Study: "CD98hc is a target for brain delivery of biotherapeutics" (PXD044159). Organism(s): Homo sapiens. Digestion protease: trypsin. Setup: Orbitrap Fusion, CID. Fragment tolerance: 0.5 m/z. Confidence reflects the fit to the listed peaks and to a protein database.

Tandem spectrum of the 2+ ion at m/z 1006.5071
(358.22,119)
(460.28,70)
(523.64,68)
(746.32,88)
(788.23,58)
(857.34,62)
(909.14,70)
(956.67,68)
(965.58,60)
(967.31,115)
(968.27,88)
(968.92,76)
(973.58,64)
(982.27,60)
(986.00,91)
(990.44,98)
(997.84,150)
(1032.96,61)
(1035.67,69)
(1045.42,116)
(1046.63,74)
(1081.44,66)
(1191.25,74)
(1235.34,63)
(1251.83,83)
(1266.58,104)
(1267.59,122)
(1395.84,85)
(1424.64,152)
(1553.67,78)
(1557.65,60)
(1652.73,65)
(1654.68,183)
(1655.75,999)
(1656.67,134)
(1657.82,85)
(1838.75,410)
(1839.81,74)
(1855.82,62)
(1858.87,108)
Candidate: (+229.16)-QPYQWLSYQEVADR, probability 0.90
Explained intensity: 23%; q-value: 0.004; Species: Homo sapiens; Observed mass: 2011.000 Da; Stretches of unproven order: Y3-Q4, W5-L6, S7-E10, V11-R14
Fragment ions: b1+ (358.22), y4+ (460.28), b4+ (746.32), y8+ (967.31), y8+ isotope (968.27), b6+ (1045.42), y10+ (1266.58), a8+ (1267.59), y12+ (1557.65), y13+ (1654.68)